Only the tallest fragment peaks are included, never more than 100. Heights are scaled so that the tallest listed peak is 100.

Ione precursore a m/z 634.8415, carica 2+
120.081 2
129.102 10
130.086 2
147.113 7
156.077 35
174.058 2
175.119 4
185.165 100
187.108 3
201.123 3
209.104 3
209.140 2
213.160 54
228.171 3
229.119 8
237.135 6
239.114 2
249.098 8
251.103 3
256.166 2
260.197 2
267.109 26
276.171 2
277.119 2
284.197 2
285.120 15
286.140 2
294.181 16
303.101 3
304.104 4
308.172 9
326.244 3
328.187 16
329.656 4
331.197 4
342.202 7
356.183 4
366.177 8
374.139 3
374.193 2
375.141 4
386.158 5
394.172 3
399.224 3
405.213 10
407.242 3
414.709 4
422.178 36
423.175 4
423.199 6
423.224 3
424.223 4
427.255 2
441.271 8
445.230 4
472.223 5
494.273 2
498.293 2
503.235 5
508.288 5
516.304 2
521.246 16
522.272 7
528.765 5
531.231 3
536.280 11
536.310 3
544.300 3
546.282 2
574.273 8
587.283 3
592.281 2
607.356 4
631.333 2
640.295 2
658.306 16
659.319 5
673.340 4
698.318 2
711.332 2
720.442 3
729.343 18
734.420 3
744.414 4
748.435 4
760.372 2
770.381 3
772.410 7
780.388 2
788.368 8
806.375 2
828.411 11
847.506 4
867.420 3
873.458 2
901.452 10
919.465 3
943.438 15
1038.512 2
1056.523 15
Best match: LVLDVAHVHEH (near certain, 99%)
PTMs: none
Molecular formula: C57H89N17O16
Explained intensity: 66%
Species: Homo sapiens
Observed mass: 1267.668 Da
Residues whose order the peaks leave open: L1-V2
Peak labels:
* 156.077 = y1
* 285.120 = y2
* 422.178 = y3
* 521.246 = y4
* 658.306 = y5
* 329.656 = y5^2+
* 729.343 = y6
* 828.411 = y7
* 414.709 = y7^2+
* 943.438 = y8
* 472.223 = y8^2+
* 1056.523 = y9
* 528.765 = y9^2+
* 213.160 = b2
* 326.244 = b3
* 441.271 = b4
* 748.435 = b7
* 847.506 = b8
* 267.109 = y2-H2O
* 503.235 = y4-H2O
* 640.295 = y5-H2O
* 711.332 = y6-H2O
* 1038.512 = y9-H2O
* 185.165 = a2
* 720.442 = a7
* 201.123 = int(LD-CO)
* 209.104 = int(AH)
* 209.140 = int(HV-CO)
* 229.119 = int(LD)
* 237.135 = int(HV)
* 286.140 = int(DVA)
* 308.172 = int(VAH)
* 328.187 = int(VLD)
* 366.177 = int(VHE)
* 374.193 = int(HVH)
* 399.224 = int(LDVA)
* 407.242 = int(VAHV)
* 423.199 = int(DVAH)
* 427.255 = int(VLDV)
* 445.230 = int(AHVH)

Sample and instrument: The sample comes from Homo sapiens. Recorded for this sample: clinical group: histologically normal; time: fetal; material: brain; extract: basic reversed-phase peptide fractionation; method: basic reversed-phase fractionation, LTQ Orbitrap Elite; fraction: 12. Fragmentation | HCD.